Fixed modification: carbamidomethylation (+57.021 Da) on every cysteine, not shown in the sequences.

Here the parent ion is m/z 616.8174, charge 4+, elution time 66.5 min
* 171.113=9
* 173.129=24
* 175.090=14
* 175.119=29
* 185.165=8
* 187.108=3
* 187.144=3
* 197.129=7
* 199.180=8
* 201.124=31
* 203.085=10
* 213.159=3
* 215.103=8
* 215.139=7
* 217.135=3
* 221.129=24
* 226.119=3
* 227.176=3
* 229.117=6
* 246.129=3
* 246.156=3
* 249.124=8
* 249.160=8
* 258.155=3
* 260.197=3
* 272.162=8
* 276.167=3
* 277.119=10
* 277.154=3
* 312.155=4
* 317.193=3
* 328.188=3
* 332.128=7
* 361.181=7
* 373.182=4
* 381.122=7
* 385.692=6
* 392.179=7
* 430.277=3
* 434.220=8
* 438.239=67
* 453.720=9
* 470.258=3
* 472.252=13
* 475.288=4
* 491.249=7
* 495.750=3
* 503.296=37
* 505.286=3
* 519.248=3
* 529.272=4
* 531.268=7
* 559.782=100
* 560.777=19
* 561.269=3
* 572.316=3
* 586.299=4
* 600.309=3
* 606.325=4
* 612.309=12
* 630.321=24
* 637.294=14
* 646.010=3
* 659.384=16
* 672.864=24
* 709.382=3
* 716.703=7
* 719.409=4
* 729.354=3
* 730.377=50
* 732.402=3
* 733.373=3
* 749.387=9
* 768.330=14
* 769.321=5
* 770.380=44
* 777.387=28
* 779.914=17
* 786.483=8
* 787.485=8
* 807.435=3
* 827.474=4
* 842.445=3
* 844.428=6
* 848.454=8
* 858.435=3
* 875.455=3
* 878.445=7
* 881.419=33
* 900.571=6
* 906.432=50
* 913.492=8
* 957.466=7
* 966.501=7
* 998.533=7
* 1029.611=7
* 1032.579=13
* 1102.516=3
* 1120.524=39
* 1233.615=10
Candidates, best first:
1) TRVDGTFEVDLLGADTRN[Deamidated]GSIAR, 98%
Molecular formula: C103H170N32O38; Theoretical neutral mass: 2463.2354 Da; Explained intensity: 61%; Bond coverage: 16 of 22; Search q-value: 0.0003; Taxon: Myxococcus xanthus; Neutral mass: 2463.240 Da; Order not fixed by the main ion series: T1-R2, V3-D4, T16-N18, G19-I21
What each peak is: y11++ 559.78, y8++ 438.24, y14++ 730.38, b8 906.43, b10 1120.52, y5 503.30, internal SI 201.12, y1 175.12, b7 777.39, internal TF-CO 221.13, b6 630.32, internal SI-CO 173.13, y13++ 672.86, y15++ 779.91, b4 472.25, y17+++ 612.31, b11 1233.62, internal FE 277.12, internal LG 171.11, b8++ 453.72, internal VD 215.10, internal TF 249.12, internal SIA 272.16, internal LL-CO 199.18, y10++ 531.27, y16++ 844.43, internal EV 229.12, internal DTR 373.18, b5 529.27, y9++ 495.75, internal LL 227.18, b10-H2O 1102.52, y2 246.16, y8-NH3 858.44, internal VD-CO 187.11, internal VDL 328.19, y6-H2O 600.31, y8 875.46, b2 258.16

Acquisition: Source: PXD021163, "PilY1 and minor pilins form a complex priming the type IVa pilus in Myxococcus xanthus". The biological source of the sample is Myxococcus xanthus DK 1622. Sample conditions: strain: DK1622 derivative. For digestion, trypsin was used. Tandem mass spectra were obtained on Q Exactive.